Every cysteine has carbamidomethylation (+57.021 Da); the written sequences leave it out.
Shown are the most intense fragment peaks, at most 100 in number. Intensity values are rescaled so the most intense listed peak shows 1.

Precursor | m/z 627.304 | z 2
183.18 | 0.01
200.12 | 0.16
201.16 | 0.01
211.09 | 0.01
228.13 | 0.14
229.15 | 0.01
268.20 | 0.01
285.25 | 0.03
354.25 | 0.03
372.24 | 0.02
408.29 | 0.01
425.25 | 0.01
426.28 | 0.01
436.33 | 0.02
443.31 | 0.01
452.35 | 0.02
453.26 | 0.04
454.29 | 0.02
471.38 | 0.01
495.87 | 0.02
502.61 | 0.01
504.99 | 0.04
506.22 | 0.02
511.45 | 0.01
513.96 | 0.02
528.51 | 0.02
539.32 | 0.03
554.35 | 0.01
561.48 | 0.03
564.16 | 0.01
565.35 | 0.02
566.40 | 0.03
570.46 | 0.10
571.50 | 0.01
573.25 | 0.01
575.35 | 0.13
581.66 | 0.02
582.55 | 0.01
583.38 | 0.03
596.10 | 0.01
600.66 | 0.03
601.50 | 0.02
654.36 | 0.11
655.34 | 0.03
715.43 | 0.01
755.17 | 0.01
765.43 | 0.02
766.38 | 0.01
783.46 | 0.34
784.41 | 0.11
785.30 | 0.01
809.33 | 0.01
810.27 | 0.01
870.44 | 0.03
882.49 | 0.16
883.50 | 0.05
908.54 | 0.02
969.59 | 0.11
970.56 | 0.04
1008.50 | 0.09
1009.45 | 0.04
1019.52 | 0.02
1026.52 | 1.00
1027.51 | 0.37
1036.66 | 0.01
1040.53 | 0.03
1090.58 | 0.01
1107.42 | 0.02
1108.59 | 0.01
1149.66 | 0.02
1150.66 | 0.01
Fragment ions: 452.35 = y4 | 539.32 = y5 | 654.36 = y6 | 783.46 = y7 | 882.49 = y8 | 969.59 = y9 | 1026.52 = y10 | 513.96 = y10 2+ | 570.46 = y11 2+ | 228.13 = b2 | 285.25 = b3 | 372.24 = b4 | 1107.42 = b11 | 561.48 = y11-H2O 2+ | 354.25 = b4-H2O | 453.26 = b5-H2O | 583.38 = b6-NH3 | 200.12 = a2 or y2-H2O | 1008.50 = y10-H2O or a10 | 655.34 = y6 iso1 | 883.50 = y8 iso1 | 970.56 = y9 iso1 | 1027.51 = y10 iso1 | 1108.59 = b11 iso1
Best hit: NIGSVEDSYAAK (prob. 0.99)
Mods: none | Elemental formula: C53H84N14O21 | Share of listed intensity explained: 75% | Bond coverage: 9 of 11 | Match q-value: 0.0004 | Source protein: Phosphoenolpyruvate-protein phosphotransferase (ptsI, Q600I5) | Protein positions: 276-287 | Organism: Mesomycoplasma hyopneumoniae | Neutral mass: 1252.593 Da | Cleavage: one end was not made by the enzyme | Residues whose order the peaks leave open: Y9-A11

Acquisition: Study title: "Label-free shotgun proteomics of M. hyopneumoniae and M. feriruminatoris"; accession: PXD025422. The study's record names Mesomycoplasma hyopneumoniae 232 and Mycoplasma feriruminatoris. Recorded for this sample: strain: 232; material: cells; medium: Hayflick medium without glucose with 0.5% sodium pyruvate; time: 48 h growth. The proteins underwent trypsin digestion. Instrument: LTQ Orbitrap Velos; fragmentation: CID. MS2 resolution: low (0.5 m/z tolerance).